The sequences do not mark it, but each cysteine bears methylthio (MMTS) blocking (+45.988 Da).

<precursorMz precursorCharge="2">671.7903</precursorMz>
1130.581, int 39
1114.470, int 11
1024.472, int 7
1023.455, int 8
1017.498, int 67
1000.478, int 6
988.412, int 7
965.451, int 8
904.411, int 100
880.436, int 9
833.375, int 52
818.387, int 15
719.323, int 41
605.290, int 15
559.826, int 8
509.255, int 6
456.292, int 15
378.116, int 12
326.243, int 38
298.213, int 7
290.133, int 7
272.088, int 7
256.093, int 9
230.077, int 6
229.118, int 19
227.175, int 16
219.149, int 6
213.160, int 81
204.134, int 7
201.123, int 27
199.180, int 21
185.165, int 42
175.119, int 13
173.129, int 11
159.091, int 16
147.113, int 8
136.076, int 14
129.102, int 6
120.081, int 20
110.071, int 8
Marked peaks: 147.11 is y1, 204.13 is y2, 719.32 is y7, 818.39 is y8, 965.45 is y9, 1114.47 is y10, 229.12 is b2, 378.12 is b3, 129.10 is y1-H2O, 201.12 is a2, 120.08 is Imm-F
Proposed peptide: DLCFVGEDVDGK
Conf.: confident
Formula: C56H87N13O21S2; Theoretical neutral mass: 1341.5581 Da; Matched intensity: 21%; Cleavages seen: 6 of 11; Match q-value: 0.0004; Protein's organism: Rattus norvegicus

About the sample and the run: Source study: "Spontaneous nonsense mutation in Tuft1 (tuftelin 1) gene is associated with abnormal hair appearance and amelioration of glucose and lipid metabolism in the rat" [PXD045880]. Sample source (organism): Rattus norvegicus. Sample details: strain: BXH6 recombinant inbred; material: liver; genotype: wild type. Proteolytic enzyme: trypsin. Fragmentation was carried out by HCD, with Orbitrap Exploris 480 as the instrument.